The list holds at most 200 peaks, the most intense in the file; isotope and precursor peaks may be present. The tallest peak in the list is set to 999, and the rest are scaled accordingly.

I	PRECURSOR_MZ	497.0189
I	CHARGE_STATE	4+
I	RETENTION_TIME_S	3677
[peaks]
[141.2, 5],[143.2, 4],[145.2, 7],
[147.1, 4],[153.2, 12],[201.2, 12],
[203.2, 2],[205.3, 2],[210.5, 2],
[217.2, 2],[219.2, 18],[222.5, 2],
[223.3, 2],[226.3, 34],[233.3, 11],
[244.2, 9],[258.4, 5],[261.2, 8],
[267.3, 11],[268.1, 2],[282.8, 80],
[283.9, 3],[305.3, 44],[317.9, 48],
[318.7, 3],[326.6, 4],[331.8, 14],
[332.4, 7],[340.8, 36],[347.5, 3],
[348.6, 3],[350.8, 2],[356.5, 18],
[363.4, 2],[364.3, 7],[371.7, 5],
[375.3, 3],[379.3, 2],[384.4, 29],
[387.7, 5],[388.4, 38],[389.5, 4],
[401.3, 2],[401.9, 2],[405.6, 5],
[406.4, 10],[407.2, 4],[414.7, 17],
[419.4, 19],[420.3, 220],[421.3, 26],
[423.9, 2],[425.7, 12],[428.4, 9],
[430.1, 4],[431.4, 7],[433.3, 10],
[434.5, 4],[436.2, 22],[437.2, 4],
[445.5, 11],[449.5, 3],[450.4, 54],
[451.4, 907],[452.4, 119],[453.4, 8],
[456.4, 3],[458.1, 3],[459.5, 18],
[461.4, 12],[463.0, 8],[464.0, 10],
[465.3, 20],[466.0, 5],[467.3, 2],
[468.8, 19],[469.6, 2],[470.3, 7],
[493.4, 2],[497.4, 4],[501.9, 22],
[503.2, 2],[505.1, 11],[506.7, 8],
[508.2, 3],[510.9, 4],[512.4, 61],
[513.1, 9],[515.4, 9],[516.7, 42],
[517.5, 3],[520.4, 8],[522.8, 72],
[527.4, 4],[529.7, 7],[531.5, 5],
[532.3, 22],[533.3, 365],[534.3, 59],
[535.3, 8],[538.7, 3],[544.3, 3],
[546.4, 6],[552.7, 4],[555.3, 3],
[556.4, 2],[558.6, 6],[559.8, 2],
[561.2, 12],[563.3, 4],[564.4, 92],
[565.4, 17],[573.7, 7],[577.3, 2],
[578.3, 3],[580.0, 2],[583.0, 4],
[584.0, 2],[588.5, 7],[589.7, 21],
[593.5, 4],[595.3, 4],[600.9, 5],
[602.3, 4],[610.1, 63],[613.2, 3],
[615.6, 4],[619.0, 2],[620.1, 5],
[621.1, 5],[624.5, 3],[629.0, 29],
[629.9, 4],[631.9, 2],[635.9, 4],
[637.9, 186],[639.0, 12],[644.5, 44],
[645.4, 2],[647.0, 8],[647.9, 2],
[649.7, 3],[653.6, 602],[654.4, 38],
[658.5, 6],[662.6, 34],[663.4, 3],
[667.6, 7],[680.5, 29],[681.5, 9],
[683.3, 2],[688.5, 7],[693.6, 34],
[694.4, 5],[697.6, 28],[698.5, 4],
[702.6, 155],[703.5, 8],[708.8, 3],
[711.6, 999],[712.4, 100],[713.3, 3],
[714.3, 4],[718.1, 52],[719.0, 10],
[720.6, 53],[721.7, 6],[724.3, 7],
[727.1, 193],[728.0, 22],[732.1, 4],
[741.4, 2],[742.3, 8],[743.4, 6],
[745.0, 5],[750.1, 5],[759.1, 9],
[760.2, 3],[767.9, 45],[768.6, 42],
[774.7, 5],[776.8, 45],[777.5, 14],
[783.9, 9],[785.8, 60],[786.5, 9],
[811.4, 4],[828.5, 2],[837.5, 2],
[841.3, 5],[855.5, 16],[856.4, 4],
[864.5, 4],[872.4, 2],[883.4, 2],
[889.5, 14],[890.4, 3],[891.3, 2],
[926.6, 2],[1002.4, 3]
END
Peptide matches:
- (itraq8)-DLFSD(-h2o)GHSEFLK(itraq8) - 55%
- (itraq8)-DLFS(-h2o)DGHSEFLK(itraq8) - 25%
Measured neutral mass: 1984.046 Da
Peak identities, taking the likeliest candidate:
- y1^2, 226.3
- y2^2, 282.8
- b1, 420.3
- b1+i, 421.3
- y1, 451.4
- y1+i, 452.4
- b2 or y6^2, 533.3
- y2, 564.4
- y2+i, 565.4
- y8^2, 610.1
- b9^2, 637.9
- y9^2, 653.6
- b3, 680.5
- b3+i, 681.5
- b10-18^2, 702.6
- y3 or b10^2, 711.6
- y10^2, 727.1
- b11^2, 767.9

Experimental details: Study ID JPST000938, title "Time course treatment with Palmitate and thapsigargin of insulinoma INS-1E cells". The sample material stems from Rattus rattus. The sample: material: INS-1E insulinoma cells; strain: INS-1E. The protease used was trypsin. These are CID spectra acquired on LTQ Orbitrap Velos. Fragments were measured at unit resolution, so match them within 0.5 m/z.